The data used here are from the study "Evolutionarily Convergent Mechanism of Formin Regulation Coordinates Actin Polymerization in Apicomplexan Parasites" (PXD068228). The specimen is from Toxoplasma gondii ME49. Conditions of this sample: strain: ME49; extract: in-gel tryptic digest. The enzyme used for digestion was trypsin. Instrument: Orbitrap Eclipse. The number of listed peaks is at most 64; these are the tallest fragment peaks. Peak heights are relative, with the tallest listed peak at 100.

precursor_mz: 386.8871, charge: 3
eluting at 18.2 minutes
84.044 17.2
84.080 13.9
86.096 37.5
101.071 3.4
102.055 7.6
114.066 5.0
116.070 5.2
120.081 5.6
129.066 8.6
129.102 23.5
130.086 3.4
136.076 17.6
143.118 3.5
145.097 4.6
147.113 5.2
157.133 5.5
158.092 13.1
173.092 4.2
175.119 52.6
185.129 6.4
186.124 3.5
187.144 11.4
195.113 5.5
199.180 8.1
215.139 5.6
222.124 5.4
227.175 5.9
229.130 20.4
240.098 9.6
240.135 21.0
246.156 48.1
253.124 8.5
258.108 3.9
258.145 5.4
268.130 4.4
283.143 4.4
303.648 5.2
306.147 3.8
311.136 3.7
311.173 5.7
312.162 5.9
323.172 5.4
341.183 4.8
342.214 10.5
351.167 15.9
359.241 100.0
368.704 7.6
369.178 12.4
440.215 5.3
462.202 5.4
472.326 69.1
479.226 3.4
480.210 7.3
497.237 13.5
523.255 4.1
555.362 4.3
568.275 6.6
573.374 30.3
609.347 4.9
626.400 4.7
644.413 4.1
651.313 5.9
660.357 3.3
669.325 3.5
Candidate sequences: {"EKEQATLLAR": 0.99}
PTMs: none | Theoretical neutral mass: 1157.6404 Da | Precursor mass error: -0.8 ppm | Matched intensity: 73% | Bond coverage: 7 of 9 | Species: Toxoplasma gondii | Neutral mass: 1157.639 Da | Order taken from the database: E1-K2, E3-Q4
Identified fragments:
84.044  Imm-E-18
84.080  Imm-K-17
86.096  Imm-L/I
101.071  Imm-Q
102.055  a1
145.097  internal AT-28
157.133  internal LA-28
158.092  y1-17
173.092  internal AT
175.119  y1
185.129  internal LA
187.144  internal TL-28
199.180  internal LL-28
215.139  internal TL
227.175  internal LL
229.130  y2-17
240.098  internal EQ-18
240.135  b2-18
246.156  y2
258.108  internal EQ
258.145  b2
342.214  y3-17
359.241  y3
369.178  b3-18
472.326  y4
497.237  b4-18
555.362  y5-18
568.275  b5-18
573.374  y5
626.400  y6-18
644.413  y6
669.325  b6-18